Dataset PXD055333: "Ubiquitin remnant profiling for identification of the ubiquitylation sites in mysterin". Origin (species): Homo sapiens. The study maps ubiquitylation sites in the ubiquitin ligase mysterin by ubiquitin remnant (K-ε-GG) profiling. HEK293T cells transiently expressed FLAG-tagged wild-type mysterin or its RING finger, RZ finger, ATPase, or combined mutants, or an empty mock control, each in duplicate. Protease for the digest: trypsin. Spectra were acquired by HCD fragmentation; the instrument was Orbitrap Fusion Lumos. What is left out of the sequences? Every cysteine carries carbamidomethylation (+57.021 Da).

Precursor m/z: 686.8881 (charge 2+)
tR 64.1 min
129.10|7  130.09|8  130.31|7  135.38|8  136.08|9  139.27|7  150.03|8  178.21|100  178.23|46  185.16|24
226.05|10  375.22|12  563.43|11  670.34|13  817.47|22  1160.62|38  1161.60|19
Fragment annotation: 375.22 y3 | 817.47 y6 | 1160.62 y9 | 129.10 y1-H2O | 130.09 y1-NH3 | 185.16 a2
Assignment: VLDDLTK[GG]VDLK - 90%
Modified residues: a diglycine remnant of ubiquitin on K7
Theoretical neutral mass: 1371.7609 Da
Cleavages seen: 3 of 10
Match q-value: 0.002
From protein: E3 ubiquitin-protein ligase listerin (LTN1, O94822)
Protein positions: 701-711
Taxon: Homo sapiens
Order taken from the database: V1-L2, D3-L5, T6-V8, D9-K11